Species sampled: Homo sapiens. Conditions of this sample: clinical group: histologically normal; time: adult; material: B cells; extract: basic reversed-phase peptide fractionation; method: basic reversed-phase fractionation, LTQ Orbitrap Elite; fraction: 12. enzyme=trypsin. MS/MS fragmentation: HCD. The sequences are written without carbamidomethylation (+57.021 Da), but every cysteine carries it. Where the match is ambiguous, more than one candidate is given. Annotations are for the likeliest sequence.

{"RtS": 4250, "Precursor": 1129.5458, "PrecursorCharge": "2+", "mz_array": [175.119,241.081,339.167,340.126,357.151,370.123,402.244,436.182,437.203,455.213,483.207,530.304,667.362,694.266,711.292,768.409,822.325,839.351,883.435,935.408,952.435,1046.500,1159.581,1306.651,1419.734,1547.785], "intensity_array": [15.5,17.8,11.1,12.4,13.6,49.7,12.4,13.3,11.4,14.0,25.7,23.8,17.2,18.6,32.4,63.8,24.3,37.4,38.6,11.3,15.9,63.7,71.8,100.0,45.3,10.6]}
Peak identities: 175.119 (y1); 241.081 (b2); 357.151 (internal-NNQ); 370.123 (b3); 402.244 (y3); 455.213 (a4); 483.207 (b4); 530.304 (y4); 667.362 (y5); 694.266 (b6-NH3); 711.292 (b6); 768.409 (y6); 822.325 (b7-NH3); 839.351 (b7); 883.435 (y7); 935.408 (b8-NH3); 952.435 (b8); 1046.500 (y8); 1159.581 (y9); 1306.651 (y10); 1419.734 (y11); 1547.785 (y12)
Proposed sequence: [-17.0265]-QEELNNQLFLYDTHQNLR
ID confidence: 99%
PTMs: cyclisation to pyroglutamate on the N-terminus
Molecular formula: C99H148N28O33
Mass error: +0.3 ppm
Backbone bonds with an ion: 14 of 17
Measured neutral mass: 2257.077 Da